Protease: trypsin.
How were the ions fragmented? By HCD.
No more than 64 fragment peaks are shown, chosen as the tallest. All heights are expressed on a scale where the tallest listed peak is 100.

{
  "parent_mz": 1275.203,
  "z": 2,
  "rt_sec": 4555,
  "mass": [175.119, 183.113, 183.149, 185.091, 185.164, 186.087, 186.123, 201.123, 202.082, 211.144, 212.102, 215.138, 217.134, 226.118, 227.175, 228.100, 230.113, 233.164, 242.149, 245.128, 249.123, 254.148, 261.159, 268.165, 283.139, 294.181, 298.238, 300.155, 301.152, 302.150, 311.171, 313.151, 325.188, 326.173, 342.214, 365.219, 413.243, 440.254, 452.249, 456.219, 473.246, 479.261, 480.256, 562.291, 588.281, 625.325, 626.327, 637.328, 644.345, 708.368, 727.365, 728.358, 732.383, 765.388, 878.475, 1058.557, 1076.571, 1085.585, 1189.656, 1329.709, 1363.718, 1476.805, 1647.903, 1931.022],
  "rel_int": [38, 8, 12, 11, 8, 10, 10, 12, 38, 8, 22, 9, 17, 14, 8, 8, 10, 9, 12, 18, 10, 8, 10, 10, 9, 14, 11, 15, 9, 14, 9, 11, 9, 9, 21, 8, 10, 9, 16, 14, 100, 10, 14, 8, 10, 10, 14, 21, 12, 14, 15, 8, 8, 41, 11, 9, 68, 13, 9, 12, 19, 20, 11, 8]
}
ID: LGK(carb)ATFLEGIISSLPTLGAGQSAFK
Conf.: very likely, 90%
Modifications: carbamylation on K3
Intensity explained: 34%
Measured neutral mass: 2548.391 Da
Order not fixed by the main ion series: L1-K3, A4-I10, P15-T16, G20-Q21, F24-K25
Assignments: 186.087 (internal-GAG), 242.149 (internal-LGA), 294.181 (y2+), 300.155 (internal-LEG), 325.188 (b3-NH3+), 342.214 (b3+), 365.219 (y3+), 452.249 (y4+), 637.328 (y6+), 644.345 (b6-NH3+), 708.368 (y7+), 765.388 (y8+), 878.475 (y9+), 1058.557 (y11-H2O+), 1076.571 (y11+), 1189.656 (y12+), 1363.718 (y14+), 1476.805 (y15+)